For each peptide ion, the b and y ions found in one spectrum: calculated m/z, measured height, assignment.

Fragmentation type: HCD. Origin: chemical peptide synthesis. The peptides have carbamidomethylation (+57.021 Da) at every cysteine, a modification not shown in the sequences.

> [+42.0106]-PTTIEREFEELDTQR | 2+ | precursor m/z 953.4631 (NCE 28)
175.119	18	y1
241.118	3	b2
303.178	4	y2
342.166	5	b3
404.225	100	y3
455.250	4	b4
519.252	6	y4
632.336	19	y5
661.820	29	y10²⁺
726.342	2	y11²⁺
740.394	4	b6
761.379	17	y6
833.408	2	y13²⁺
869.436	5	b7
890.421	4	y7
1016.505	5	b8
1037.490	6	y8
1145.547	13	b9
1166.532	6	y9
1274.590	12	b10
1387.674	5	b11
1502.701	38	b12
1603.749	2	b13
1731.807	3	b14

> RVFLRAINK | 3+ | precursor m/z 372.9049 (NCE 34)
147.113	31	y1
256.177	14	b2
261.156	9	y2
336.719	100	b5²⁺
372.237	41	b6²⁺
403.245	29	b3
428.779	29	b7²⁺
431.269	2	y7²⁺
485.801	51	b8²⁺
516.329	20	b4
601.378	3	y5
743.468	2	b6
861.531	4	y7

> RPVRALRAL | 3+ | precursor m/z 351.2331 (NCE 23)
132.102	10	y1
203.139	5	y2
254.161	14	b2
255.169	24	b4²⁺
272.184	4	y5²⁺
290.688	3	b5²⁺
347.230	6	b6²⁺
353.230	13	b3
359.240	10	y3
425.280	2	b7²⁺
448.295	100	y8²⁺
472.324	16	y4
543.361	30	y5